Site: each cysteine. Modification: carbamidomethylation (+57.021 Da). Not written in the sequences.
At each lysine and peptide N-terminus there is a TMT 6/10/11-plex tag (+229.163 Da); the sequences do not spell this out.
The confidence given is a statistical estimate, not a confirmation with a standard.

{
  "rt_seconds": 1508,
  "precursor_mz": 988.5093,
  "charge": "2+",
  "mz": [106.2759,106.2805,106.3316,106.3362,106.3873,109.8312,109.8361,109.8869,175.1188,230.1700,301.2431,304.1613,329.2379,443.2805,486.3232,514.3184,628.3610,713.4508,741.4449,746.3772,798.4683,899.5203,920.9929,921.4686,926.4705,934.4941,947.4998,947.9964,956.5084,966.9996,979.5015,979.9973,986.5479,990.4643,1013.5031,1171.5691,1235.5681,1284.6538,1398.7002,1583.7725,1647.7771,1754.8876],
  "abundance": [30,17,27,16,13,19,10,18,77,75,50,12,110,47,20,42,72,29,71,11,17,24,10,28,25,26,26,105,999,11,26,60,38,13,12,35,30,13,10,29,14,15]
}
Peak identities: y1 +R (175.1188); y2 +E (304.1613); y6 (746.3772); y8 +PM[Oxidation] (990.4643); y11 +GTS (1235.5681); y15 (1647.7771); b1 +V (329.2379); b2 +N (443.2805); b3 +A (514.3184); b4 +N (628.3610); b5 +I (741.4449); b6 +G (798.4683); b7 +T (899.5203); b8 +S (986.5479); y8-64 (926.4705); y9-64 (1013.5031); y11-64 (1171.5691); y12-64 (1284.6538); y13-64 (1398.7002); y15-64 (1583.7725); a1 (301.2431); a3 (486.3232); a5 (713.4508); parent-64(2+) (956.5084); parent-18(2+) (979.5015); parent-17(2+) (979.9973); intact tag (230.1700)
Possible identities: {"VNANIGTSPM[Oxidation]LNNTER": 0.99}
Calculated monoisotopic mass: 1974.9996 Da; Intensity explained: 84%; Neutral mass: 1975.004 Da

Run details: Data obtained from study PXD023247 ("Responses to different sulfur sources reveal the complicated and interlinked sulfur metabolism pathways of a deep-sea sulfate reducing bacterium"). The sample comes from Oceanidesulfovibrio marinus. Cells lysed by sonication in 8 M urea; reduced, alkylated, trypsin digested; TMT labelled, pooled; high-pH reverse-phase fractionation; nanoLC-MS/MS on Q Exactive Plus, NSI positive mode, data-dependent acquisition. Sample conditions: run type: fraction series; strain: CS1; material: cells. Enzyme used for proteolysis: trypsin. Tandem mass spectra were obtained on Q Exactive Plus by means of HCD fragmentation.